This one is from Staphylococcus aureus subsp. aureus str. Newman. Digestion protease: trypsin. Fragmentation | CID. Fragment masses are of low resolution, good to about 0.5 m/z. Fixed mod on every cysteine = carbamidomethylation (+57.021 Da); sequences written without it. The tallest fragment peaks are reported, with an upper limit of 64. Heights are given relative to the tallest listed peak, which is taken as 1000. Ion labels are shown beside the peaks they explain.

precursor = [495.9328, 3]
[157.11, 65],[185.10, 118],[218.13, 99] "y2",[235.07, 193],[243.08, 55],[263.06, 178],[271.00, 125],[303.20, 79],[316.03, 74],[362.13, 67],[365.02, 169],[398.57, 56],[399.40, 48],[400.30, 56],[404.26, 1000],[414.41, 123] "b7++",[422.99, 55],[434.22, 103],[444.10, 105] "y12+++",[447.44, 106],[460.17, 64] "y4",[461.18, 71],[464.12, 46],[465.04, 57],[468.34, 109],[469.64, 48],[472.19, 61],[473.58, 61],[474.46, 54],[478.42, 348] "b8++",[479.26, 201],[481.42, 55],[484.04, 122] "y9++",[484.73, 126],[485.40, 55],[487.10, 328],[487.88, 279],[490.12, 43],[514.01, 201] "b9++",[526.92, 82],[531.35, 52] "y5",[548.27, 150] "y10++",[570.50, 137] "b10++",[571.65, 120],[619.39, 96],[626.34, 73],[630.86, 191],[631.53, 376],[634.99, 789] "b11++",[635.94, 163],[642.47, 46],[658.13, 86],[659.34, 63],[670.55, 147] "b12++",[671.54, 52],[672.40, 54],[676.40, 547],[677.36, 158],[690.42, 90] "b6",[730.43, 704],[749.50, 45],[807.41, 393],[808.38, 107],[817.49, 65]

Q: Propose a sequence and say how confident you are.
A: RFSEGLHQAIEAK
Certainty: firm

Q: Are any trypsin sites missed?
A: 1 skipped, after R1.

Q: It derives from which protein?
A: Protein translocase subunit SecA 1 (secA1, A6QF62), residues 334 to 346.

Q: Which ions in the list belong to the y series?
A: y2, y4, y5, y9, y10 and y12.

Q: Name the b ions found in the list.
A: b6, b7, b8, b9, b10, b11 and b12.